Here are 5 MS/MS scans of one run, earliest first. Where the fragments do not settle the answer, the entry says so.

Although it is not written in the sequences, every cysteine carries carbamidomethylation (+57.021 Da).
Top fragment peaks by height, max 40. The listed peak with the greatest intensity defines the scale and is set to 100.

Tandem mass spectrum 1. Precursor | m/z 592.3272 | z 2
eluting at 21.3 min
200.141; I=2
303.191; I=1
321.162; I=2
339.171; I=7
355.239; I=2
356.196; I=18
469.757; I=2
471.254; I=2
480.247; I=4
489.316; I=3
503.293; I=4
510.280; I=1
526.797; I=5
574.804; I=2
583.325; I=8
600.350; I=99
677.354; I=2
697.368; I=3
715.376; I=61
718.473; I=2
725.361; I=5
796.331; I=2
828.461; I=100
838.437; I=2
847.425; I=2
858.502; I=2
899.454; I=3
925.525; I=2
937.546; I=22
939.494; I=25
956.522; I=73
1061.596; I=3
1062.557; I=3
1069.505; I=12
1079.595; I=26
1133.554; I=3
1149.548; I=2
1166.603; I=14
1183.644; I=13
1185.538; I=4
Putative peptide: no peptide assigned

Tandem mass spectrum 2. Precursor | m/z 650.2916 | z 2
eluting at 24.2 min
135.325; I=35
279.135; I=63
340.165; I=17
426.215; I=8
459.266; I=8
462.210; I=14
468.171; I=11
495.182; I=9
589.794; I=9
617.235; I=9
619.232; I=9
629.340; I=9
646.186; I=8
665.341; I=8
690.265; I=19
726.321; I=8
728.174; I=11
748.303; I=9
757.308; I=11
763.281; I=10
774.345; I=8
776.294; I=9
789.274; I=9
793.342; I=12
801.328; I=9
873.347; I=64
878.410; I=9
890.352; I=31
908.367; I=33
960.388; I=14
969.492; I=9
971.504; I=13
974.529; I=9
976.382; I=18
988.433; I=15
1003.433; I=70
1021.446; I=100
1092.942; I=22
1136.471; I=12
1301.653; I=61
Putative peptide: not identified

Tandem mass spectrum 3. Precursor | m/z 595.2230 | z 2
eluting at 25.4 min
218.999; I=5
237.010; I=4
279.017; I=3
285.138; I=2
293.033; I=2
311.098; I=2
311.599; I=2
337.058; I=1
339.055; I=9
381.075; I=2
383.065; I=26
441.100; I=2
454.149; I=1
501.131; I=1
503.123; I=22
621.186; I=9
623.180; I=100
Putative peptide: unidentified

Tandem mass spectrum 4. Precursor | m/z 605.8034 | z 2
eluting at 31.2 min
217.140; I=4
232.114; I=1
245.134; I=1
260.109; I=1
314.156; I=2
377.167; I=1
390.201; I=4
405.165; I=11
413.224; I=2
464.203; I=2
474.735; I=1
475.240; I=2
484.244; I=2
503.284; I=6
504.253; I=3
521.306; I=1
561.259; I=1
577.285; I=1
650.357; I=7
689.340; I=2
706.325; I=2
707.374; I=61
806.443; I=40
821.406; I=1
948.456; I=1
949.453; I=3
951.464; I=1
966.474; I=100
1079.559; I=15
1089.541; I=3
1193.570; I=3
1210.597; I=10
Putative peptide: no reliable match

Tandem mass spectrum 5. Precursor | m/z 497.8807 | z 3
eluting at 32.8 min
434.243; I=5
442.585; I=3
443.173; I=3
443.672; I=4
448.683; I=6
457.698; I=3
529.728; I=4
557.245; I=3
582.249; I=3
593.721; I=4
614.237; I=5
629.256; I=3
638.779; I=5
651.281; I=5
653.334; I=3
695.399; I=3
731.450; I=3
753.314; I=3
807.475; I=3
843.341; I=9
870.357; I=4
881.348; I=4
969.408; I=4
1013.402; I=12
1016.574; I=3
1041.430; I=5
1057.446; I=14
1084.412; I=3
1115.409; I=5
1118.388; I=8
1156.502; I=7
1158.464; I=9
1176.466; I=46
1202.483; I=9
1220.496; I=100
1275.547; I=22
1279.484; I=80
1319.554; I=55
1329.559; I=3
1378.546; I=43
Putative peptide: no confident match

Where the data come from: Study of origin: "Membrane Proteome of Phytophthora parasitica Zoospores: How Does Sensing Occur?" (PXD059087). Taxonomy: Phytophthora nicotianae. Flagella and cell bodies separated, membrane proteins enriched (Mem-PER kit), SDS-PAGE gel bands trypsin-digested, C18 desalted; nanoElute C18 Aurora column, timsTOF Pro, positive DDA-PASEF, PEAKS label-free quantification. Protease for the digest: trypsin. The instrument was timsTOF Pro.